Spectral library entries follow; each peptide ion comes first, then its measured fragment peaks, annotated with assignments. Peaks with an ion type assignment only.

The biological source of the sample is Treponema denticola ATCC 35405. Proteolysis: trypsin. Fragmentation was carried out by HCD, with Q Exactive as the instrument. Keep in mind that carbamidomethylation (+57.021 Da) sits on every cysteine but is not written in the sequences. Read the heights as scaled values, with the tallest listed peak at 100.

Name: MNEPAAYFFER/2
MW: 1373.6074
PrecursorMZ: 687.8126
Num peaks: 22
120.08 28 immonium F
136.08 100 immonium Y
158.09 10 y1-NH3
175.12 41 y1
218.10 3 a2
229.06 9 b2-NH3
240.13 12 internal-PAA
246.09 20 b2
287.14 3 y2-NH3
358.11 4 b3-NH3
375.13 3 b3
403.20 3 internal-PAAY
434.20 4 y3-NH3
451.23 4 y3
598.30 7 y4
761.36 8 y5
832.40 9 y6
903.44 9 y7
982.48 7 y8-H2O
1000.49 25 y8
1129.53 3 y9
1243.57 3 y10
Confidence: 99%

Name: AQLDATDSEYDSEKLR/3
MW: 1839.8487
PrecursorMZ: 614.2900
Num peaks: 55
136.08 46 immonium Y
145.10 12 internal-AT-CO
155.08 21 internal-AT-H2O
158.09 4 y1-NH3
159.08 25 internal-DA-CO
172.11 7 a2
173.09 34 internal-AT
175.07 4 internal-DS-CO
175.12 42 y1
183.08 63 b2-NH3
185.06 4 internal-DS-H2O
187.07 24 internal-DA
189.09 12 internal-TD-CO
199.07 11 internal-TD-H2O
200.10 88 b2
201.12 15 internal-LD-CO
203.07 8 internal-DS
217.08 30 internal-TD
229.12 46 internal-LD
270.11 19 internal-DAT-H2O
286.10 11 internal-TDS-H2O
288.12 12 internal-DAT
288.20 17 y2
300.16 14 internal-LDA
304.11 10 internal-TDS
313.19 4 b3
314.10 14 internal-DSE-H2O
316.69 6 y5^2+
332.11 8 internal-DSE
374.20 7 y6^2+
399.27 4 y3-NH3
403.15 5 internal-DATD
411.19 5 b4-NH3
416.30 24 y3
455.74 11 y7^2+
511.25 7 y8-H2O^2+
545.34 11 y4
563.77 10 y9^2+
621.29 8 y10^2+
632.37 100 y5
662.80 4 y11-H2O^2+
671.81 8 y11^2+
707.33 5 y12^2+
729.39 6 y6-H2O
730.38 14 y6-NH3
747.40 87 y6
892.45 6 y7-H2O
893.44 4 y7-NH3
910.46 71 y7
1021.49 6 y8-H2O
1039.50 20 y8
1108.53 4 y9-H2O
1126.54 38 y9
1241.57 26 y10
1342.60 10 y11
Confidence: 99%